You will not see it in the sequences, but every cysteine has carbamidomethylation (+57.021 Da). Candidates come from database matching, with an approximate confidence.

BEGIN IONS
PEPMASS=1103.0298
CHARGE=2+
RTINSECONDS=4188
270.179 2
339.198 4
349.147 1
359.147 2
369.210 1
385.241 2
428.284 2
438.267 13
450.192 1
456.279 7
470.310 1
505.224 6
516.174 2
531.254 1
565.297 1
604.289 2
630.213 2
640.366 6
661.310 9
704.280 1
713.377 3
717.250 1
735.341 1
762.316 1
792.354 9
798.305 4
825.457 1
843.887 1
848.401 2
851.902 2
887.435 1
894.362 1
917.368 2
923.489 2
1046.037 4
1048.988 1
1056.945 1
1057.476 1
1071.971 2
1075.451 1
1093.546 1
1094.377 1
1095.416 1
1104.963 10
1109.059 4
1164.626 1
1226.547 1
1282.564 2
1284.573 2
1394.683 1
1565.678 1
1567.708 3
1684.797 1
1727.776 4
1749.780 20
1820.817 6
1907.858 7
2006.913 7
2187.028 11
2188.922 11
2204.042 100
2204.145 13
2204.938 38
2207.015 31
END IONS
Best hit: VVVSAPSPDAPM[Oxidation]FVMGVNEDK
Match confidence: 98%
Mods: oxidation on M12 | Intensity explained: 26% | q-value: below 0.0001
Labelled peaks: 505.224 y4, 604.289 y5, 661.310 y6, 792.354 y7, 1282.564 y11, 1565.678 y14, 1749.780 y16, 1820.817 y17, 1907.858 y18, 2006.913 y19, 385.241 b4, 456.279 b5, 640.366 b7, 923.489 b10, 438.267 b5-H2O, 428.284 a5

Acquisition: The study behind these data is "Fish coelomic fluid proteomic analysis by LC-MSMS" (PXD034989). Peptides were produced with trypsin as the protease. The experiment used timsTOF Pro as its mass spectrometer.